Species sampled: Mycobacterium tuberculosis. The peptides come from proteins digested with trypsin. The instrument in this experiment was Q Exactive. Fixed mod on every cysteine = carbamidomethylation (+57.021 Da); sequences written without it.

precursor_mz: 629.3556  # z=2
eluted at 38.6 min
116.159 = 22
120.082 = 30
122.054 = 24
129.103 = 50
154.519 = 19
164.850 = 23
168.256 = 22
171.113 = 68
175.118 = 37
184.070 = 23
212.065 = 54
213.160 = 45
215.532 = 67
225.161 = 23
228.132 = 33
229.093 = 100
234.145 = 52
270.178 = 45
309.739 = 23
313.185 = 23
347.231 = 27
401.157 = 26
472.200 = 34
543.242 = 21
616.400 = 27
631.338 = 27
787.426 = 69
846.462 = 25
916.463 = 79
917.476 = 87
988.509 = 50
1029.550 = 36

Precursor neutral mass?
The calculation (m/z − 1.00728) × 2 returns 1256.697 Da.

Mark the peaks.
m/z 234.145: y2
m/z 347.231: y3
m/z 616.400: y6
m/z 846.462: y8
m/z 917.476: y9
m/z 171.113: b2
m/z 270.178: b3
m/z 129.103: y1-H2O
m/z 228.132: int GVA

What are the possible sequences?
- LGVAADDVAVISK | 99%

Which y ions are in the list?
y2, y3, y6, y8 and y9.